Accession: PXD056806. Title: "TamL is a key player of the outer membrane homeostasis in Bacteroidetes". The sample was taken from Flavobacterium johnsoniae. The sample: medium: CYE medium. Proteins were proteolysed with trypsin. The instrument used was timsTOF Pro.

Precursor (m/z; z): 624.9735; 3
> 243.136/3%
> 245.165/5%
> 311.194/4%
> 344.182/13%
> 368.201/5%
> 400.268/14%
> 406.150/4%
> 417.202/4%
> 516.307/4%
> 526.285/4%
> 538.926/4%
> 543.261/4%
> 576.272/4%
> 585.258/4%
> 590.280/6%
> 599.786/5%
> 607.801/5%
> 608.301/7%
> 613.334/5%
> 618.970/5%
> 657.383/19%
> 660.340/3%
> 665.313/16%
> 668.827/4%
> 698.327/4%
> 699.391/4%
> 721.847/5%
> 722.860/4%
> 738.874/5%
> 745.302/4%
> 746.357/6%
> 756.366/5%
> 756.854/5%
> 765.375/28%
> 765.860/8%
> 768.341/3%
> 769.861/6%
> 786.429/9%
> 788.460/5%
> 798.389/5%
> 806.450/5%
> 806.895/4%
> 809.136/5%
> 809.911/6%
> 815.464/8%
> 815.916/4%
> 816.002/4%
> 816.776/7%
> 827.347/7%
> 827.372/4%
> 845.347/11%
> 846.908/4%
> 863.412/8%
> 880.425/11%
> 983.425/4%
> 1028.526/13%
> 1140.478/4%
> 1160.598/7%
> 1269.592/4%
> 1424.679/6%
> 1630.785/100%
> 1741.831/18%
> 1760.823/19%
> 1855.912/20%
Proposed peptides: {"IETSIDGENQEAWRPK": "70%", "IETSLDGENQEAWRPK": "25%"}
Peak annotations for the leading candidate: 400.268 [y3 +RPK]; 657.383 [y5 +AW]; 786.429 [y6 +E]; 1028.526 [y8 +NQ]; 607.801 [y10 2+ +GE]; 665.313 [y11 2+ +D]; 721.847 [y12 2+ +I]; 765.375 [y13 2+ +S]; 1630.785 [y14 +T]; 880.425 [y15 2+ +E]; 243.136 [b2 +IE]; 344.182 [b3 +T]; 1424.679 [y12-H2O]; 756.366 [y13-H2O 2+]; 756.854 [y13-NH3 2+]; 806.895 [y14-H2O 2+]; 1741.831 [y15-H2O]; 526.285 [b5-H2O]; 698.327 [b7-H2O]; 827.372 [b8-H2O]; 618.970 [precursor-H2O 3+]; 417.202 [internal TSID]; 608.301 [y10 2+ M+1]